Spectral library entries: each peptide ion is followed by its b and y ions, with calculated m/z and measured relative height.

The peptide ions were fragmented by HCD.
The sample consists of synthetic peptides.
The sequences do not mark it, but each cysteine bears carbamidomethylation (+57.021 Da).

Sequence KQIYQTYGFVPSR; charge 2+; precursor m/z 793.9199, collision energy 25
```text
175.119; 8 = y1
257.161; 17 = b2
359.204; 100 = y3
370.245; 41 = b3
458.272; 22 = y4
533.308; 19 = b4
605.341; 10 = y5
661.367; 17 = b5
662.362; 43 = y6
729.872; 35 = y12++
762.414; 15 = b6
825.425; 34 = y7
925.478; 12 = b7
926.473; 52 = y8
982.499; 5 = b8
1054.532; 45 = y9
1129.568; 9 = b9
1217.595; 61 = y10
1228.636; 32 = b10
1330.679; 47 = y11
1458.738; 11 = y12
```

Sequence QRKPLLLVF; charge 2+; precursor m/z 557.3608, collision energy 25
```text
166.086; 7 = y1
265.155; 14 = y2
285.167; 2 = b2
368.745; 4 = b6++
378.239; 1 = y3
413.262; 4 = b3
425.287; 35 = b7++
474.821; 100 = b8++
623.399; 5 = b5
736.483; 14 = b6
849.567; 19 = b7
948.635; 3 = b8
```

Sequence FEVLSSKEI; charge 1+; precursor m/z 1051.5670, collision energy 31
```text
277.118; 100 = b2
376.187; 91 = b3
389.239; 27 = y3
476.271; 23 = y4
489.271; 18 = b4
563.304; 31 = y5
576.303; 8 = b5
663.335; 5 = b6
676.388; 20 = y6
775.456; 12 = y7
791.430; 9 = b7
920.472; 46 = b8
```

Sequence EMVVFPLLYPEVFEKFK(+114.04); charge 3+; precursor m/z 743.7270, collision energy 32
```text
261.090; 40 = b2
261.156; 17 = y1
360.159; 25 = b3
406.719; 2 = y5++
408.224; 23 = y2
459.227; 11 = b4
536.319; 30 = y3
569.301; 45 = y8++
606.296; 8 = b5
650.832; 12 = y9++
665.362; 22 = y4
703.348; 5 = b6
812.430; 63 = y5
816.432; 11 = b7
885.977; 8 = y13++
911.499; 29 = y6
929.516; 7 = b8
1040.541; 17 = y7
1092.580; 3 = b9
1137.594; 100 = y8
1300.657; 23 = y9
1413.741; 8 = y10
1526.825; 1 = y11
1623.878; 2 = y12
```

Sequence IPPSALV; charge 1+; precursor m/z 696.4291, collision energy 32
```text
211.144; 16 = b2
231.170; 7 = y2
302.207; 4 = y3
308.197; 2 = b3
389.239; 1 = y4
395.229; 31 = b4
466.266; 16 = b5
486.292; 100 = y5
579.350; 22 = b6
583.345; 18 = y6
```

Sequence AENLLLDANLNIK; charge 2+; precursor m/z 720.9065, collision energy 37
```text
147.113; 11 = y1
201.087; 59 = b2
260.197; 9 = y2
315.130; 100 = b3
374.240; 33 = y3
428.214; 25 = b4
487.324; 16 = y4
541.298; 6 = b5
601.367; 11 = y5
654.382; 1 = b6
672.404; 24 = y6
787.431; 32 = y7
900.515; 46 = y8
1013.599; 28 = y9
1126.683; 5 = y10
1240.726; 1 = y11
```

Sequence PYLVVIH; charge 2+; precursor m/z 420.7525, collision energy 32
```text
156.077; 100 = y1
261.123; 33 = b2
269.161; 44 = y2
368.229; 17 = y3
374.207; 22 = b3
467.298; 12 = y4
473.276; 15 = b4
572.344; 3 = b5
580.382; 14 = y5
743.445; 8 = y6
```

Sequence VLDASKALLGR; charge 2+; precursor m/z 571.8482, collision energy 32
```text
175.119; 48 = y1
213.160; 20 = b2
328.187; 27 = b3
345.224; 10 = y3
399.224; 22 = b4
408.259; 30 = y8++
458.309; 15 = y4
465.772; 65 = y9++
522.314; 58 = y10++
529.346; 55 = y5
657.441; 20 = y6
744.473; 50 = y7
815.510; 25 = y8
930.537; 100 = y9
```

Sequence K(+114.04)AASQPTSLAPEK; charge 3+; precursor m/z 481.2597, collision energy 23
```text
147.113; 6 = y1
276.155; 3 = y2
279.168; 2 = y5++
300.659; 13 = b5++
314.182; 9 = b2
322.684; 4 = y6++
349.185; 5 = b6++
373.208; 32 = y3
385.219; 13 = b3
399.709; 31 = b7++
421.735; 98 = y8++
443.225; 3 = b8++
444.245; 30 = y4
472.251; 12 = b4
499.767; 3 = b9++
557.329; 23 = y5
600.310; 95 = b5
644.361; 100 = y6
745.409; 26 = y7
798.410; 4 = b7
842.462; 50 = y8
885.442; 2 = b8
```

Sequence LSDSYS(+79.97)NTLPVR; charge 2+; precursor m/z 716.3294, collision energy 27
```text
175.119; 10 = y1
201.123; 14 = b2
274.187; 3 = y2
316.150; 8 = b3
371.240; 100 = y3
403.182; 7 = b4
484.324; 16 = y4
515.242; 2 = y8++
558.758; 7 = y9++
566.246; 2 = b5
585.372; 7 = y5
616.271; 2 = y10++
659.787; 6 = y11++
699.415; 10 = y6
866.413; 17 = y7
948.335; 3 = b8
1029.476; 5 = y8
1061.419; 2 = b9
1116.509; 11 = y9
1231.535; 9 = y10
1318.568; 8 = y11
```

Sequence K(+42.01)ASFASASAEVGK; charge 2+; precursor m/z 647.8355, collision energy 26
```text
147.113; 2 = y1
204.134; 16 = y2
242.150; 66 = b2
303.203; 10 = y3
329.182; 32 = b3
432.245; 5 = y4
476.250; 7 = b4
503.282; 5 = y5
527.264; 2 = y11++
547.287; 9 = b5
590.314; 12 = y6
634.320; 2 = b6
661.352; 14 = y7
705.357; 2 = b7
748.384; 43 = y8
819.421; 45 = y9
863.426; 1 = b9
966.489; 28 = y10
992.468; 2 = b10
1053.521; 100 = y11
1091.537; 3 = b11
1124.558; 17 = y12
```

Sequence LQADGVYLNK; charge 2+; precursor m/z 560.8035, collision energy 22
```text
147.113; 17 = y1
242.150; 64 = b2
261.156; 5 = y2
313.187; 10 = b3
374.240; 3 = y3
428.214; 5 = b4
504.261; 12 = y9++
537.303; 8 = y4
584.304; 4 = b6
693.393; 9 = y6
808.420; 17 = y7
860.451; 1 = b8
879.457; 100 = y8
1007.516; 3 = y9
```